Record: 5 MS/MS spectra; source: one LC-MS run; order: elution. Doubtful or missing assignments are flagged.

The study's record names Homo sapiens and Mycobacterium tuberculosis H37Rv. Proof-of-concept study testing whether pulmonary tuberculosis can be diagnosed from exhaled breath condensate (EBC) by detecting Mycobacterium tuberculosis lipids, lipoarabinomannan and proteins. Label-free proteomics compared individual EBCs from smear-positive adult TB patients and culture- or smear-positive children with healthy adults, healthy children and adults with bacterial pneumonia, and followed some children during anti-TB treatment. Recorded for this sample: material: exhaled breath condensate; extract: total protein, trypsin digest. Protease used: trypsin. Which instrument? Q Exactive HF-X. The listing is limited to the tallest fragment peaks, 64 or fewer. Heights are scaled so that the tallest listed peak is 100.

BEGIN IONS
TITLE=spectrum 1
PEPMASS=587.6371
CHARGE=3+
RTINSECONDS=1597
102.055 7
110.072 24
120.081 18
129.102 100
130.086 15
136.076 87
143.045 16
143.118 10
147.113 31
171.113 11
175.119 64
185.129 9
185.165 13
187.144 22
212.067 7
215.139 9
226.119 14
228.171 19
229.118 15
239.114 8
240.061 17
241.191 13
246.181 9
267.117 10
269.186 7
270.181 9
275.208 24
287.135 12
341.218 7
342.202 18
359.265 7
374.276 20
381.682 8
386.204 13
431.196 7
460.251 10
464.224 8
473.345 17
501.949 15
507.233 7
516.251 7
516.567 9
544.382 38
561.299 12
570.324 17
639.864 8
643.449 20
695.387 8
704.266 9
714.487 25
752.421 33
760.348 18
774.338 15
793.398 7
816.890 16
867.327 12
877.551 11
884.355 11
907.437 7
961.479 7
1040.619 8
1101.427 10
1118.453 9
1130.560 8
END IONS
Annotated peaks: [(147.113, "y1 +K"), (275.208, "y2 +K"), (374.276, "y3 +V"), (473.345, "y4 +V"), (544.382, "y5 +A"), (643.449, "y6 +V"), (714.487, "y7 +A"), (877.551, "y8 +Y"), (1040.619, "y9 +Y"), (639.864, "y11(2+) +TH"), (752.421, "y13(2+) +PQ"), (501.949, "y13(3+)"), (884.355, "b7"), (1118.453, "b9 +YA"), (129.102, "y1-H2O"), (130.086, "y1-NH3"), (695.387, "y12-NH3(2+)"), (240.061, "b2-H2O"), (704.266, "b6-NH3"), (867.327, "b7-NH3"), (1101.427, "b9-NH3"), (143.118, "int AV-CO"), (171.113, "int AV"), (226.119, "int PQ"), (228.171, "int VK"), (239.114, "int TH"), (270.181, "int VAV"), (341.218, "int AVAV"), (464.224, "int PQTH"), (110.072, "Imm-H"), (136.076, "Imm-Y")]
Best hit: (fo)-DNPQTHYYAVAVVKK [85%]; else anything else [15%]
Modifications: formylation on the N-terminus | Chemical formula: C80H121N21O24 | Calculated monoisotopic mass: 1759.8893 Da | Cleavages seen: 11 of 14 | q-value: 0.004 | Protein match: Serotransferrin (TF, Q29443) | Measured neutral mass: 1759.889 Da | Residues the ladder does not order: D1-N2, P3-Q4, T5-H6

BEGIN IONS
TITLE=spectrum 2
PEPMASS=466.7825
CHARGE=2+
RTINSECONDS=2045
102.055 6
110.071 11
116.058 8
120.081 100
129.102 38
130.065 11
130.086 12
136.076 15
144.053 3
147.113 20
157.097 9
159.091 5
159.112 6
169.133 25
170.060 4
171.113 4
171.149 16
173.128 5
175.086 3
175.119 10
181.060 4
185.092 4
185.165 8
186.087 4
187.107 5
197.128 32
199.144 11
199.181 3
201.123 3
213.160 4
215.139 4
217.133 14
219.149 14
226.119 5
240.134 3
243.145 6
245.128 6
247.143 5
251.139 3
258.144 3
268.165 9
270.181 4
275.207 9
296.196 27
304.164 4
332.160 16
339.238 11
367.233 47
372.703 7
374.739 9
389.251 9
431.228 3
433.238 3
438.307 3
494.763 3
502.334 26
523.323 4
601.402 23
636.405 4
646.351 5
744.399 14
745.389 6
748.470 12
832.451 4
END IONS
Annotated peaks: [(147.113, "y1 +K"), (275.207, "y2 +K"), (389.251, "y3 +N"), (502.334, "y4 +L"), (601.402, "y5 +V"), (748.470, "y6 +F"), (374.739, "y6(2+)"), (185.092, "b2 +(fo)-GV"), (332.160, "b3 +F"), (431.228, "b4 +V"), (129.102, "y1-H2O"), (130.086, "y1-NH3"), (157.097, "a2"), (304.164, "a3"), (120.081, "Imm-F")]
Best hit: (fo)-GVFVLNKK [85%]; else anything else [15%]
Modifications: formylation on the N-terminus | Chemical formula: C44H73N11O11 | Calculated monoisotopic mass: 931.5491 Da | Cleavages seen: 6 of 7 | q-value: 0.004 | Measured neutral mass: 931.550 Da | Residues the ladder does not order: G1-V2

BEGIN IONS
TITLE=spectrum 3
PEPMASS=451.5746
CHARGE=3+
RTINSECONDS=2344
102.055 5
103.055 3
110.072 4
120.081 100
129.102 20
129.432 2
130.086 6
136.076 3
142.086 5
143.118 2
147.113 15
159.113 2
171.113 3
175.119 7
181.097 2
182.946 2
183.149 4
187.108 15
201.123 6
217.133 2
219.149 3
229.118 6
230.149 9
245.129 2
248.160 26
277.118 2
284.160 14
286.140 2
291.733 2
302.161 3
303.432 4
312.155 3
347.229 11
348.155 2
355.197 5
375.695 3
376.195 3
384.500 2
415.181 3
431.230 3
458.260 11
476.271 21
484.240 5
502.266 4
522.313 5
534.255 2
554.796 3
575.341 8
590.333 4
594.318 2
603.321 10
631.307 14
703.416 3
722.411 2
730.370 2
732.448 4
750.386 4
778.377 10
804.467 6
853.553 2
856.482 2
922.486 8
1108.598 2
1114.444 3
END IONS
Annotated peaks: [(147.113, "y1 +K"), (248.160, "y2 +T"), (347.229, "y3 +V"), (476.271, "y4 +E"), (575.341, "y5 +V"), (722.411, "y6 +F"), (922.486, "y8 +AE"), (1108.598, "y9 +K(cm)"), (554.796, "y9(2+)"), (603.321, "y10(2+) +P"), (245.129, "b2 +FP"), (431.230, "b3 +K(cm)"), (502.266, "b4 +A"), (631.307, "b5 +E"), (778.377, "b6 +F"), (129.102, "y1-H2O"), (130.086, "y1-NH3"), (230.149, "y2-H2O"), (458.260, "y4-H2O"), (594.318, "y10-H2O(2+)"), (217.133, "a2"), (750.386, "a6"), (201.123, "int VT"), (229.118, "int VE"), (277.118, "int EF"), (284.160, "int PK(cm)"), (348.155, "int AEF"), (355.197, "int PK(cm)A"), (484.240, "int PK(cm)AE"), (534.255, "int K(cm)AEF"), (102.055, "Imm-E"), (120.081, "Imm-F")]
Best hit: FPK(cm)AEFVEVTK [75%]; else anything else [25%]
Measured neutral mass: 1351.702 Da

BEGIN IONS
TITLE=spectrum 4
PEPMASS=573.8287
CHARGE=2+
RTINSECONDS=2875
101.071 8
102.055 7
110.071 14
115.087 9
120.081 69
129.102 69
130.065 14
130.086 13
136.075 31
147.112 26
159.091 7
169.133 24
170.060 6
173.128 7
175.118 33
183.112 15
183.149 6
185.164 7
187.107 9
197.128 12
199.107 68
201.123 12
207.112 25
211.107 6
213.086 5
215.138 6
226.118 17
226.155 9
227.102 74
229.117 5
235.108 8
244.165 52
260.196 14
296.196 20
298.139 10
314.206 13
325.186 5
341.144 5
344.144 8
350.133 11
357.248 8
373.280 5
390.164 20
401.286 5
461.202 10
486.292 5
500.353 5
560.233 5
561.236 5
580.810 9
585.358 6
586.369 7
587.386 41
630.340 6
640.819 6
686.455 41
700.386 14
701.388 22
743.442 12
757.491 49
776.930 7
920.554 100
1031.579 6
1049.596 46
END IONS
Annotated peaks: [(175.118, "y1 +R"), (401.286, "y3 +LL"), (500.353, "y4 +V"), (587.386, "y5 +S"), (686.455, "y6 +V"), (757.491, "y7 +A"), (920.554, "y8 +Y"), (1049.596, "y9 +E"), (227.102, "b2 +PE"), (390.164, "b3 +Y"), (461.202, "b4 +A"), (1031.579, "y9-H2O"), (199.107, "a2"), (187.107, "int VS"), (207.112, "int YA-CO"), (235.108, "int YA"), (102.055, "Imm-E"), (136.075, "Imm-Y")]
Best hit: PEYAVSVLLR [99%]
Modifications: none | Chemical formula: C53H87N13O15 | Calculated monoisotopic mass: 1145.6445 Da | Cleavages seen: 8 of 9 | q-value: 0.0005 | Protein match: Albumin (ALB, P02769) | Measured neutral mass: 1145.643 Da | Residues the ladder does not order: none

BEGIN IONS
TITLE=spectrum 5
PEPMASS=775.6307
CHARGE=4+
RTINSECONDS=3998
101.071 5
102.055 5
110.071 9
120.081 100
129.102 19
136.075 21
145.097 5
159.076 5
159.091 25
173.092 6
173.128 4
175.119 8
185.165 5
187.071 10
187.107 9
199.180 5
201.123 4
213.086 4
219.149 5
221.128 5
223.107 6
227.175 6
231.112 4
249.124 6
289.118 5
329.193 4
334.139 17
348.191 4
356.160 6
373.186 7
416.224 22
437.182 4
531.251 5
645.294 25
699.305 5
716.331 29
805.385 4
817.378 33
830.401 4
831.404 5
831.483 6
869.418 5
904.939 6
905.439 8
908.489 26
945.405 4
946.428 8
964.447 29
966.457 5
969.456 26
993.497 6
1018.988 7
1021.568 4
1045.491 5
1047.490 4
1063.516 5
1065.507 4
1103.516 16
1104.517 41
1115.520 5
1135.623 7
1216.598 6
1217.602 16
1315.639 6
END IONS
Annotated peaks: [(175.119, "y1 +R"), (329.193, "y3 +GP"), (416.224, "y4 +S"), (531.251, "y5 +D"), (645.294, "y6 +N"), (716.331, "y7 +A"), (817.378, "y8 +T"), (964.447, "y9 +F"), (1063.516, "y10 +V"), (437.182, "b3 +SYW"), (993.497, "b8"), (869.418, "b14(2+)"), (904.939, "b15(2+) +A"), (969.456, "b16(2+) +E"), (1018.988, "b17(2+) +V"), (699.305, "y7-NH3"), (946.428, "y9-H2O"), (805.385, "b6-H2O"), (223.107, "a2"), (145.097, "int TA-CO"), (173.092, "int TA"), (173.128, "int SL-CO"), (201.123, "int SL"), (221.128, "int FT-CO"), (231.112, "int FT-H2O"), (249.124, "int FT"), (348.191, "int VFT"), (373.186, "int WK(cm)"), (102.055, "Imm-E"), (110.071, "Imm-H"), (120.081, "Imm-F"), (136.075, "Imm-Y"), (159.091, "Imm-W"), (905.439, "b15(2+) M+1")]
Best hit: SYWK(cm)SLGISPFHEFAEVVFTANDSGPR [70%]; else anything else [30%]
Measured neutral mass: 3098.494 Da